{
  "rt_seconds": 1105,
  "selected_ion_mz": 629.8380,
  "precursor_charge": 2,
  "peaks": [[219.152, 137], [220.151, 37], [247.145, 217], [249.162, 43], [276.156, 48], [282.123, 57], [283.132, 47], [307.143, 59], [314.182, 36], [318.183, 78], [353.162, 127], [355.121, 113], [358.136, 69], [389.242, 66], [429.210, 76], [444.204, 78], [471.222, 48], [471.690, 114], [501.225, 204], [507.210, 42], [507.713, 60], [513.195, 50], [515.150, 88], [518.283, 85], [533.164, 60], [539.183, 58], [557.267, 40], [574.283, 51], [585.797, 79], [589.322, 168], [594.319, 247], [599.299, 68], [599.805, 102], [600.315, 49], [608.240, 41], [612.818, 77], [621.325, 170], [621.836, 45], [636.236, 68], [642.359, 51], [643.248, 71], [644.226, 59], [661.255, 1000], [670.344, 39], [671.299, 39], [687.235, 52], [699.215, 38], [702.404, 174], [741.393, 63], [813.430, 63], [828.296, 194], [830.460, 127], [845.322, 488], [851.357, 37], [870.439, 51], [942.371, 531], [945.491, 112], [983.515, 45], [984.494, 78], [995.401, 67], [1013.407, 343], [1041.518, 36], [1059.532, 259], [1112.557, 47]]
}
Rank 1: AKNDQLAELEK (confidence 99%)
Chemical formula: C53H91N15O20
Theoretical neutral mass: 1257.6565 Da
Observed mass: 1257.661 Da
Stretches of unproven order: none
Labelled peaks:
276.156  y2
314.182  b3
358.136  NDQ internal
389.242  y3
429.210  b4
471.222  NDQL internal
518.283  y4
557.267  b5
585.797  y10-NH3^2
589.322  y5
594.319  y10^2
621.325  precursor-NH3^2
642.359  a6
670.344  b6
702.404  y6
741.393  b7
813.430  y7-NH3
830.460  y7
870.439  b8
945.491  y8
983.515  b9
1041.518  y9-H2O
1059.532  y9
1112.557  b10

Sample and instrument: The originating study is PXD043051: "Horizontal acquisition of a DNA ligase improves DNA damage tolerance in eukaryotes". This one is from Adineta vaga. Conditions of this sample: material: whole animal soluble protein extract. For digestion, trypsin was used. For these measurements the instrument was timsTOF Pro.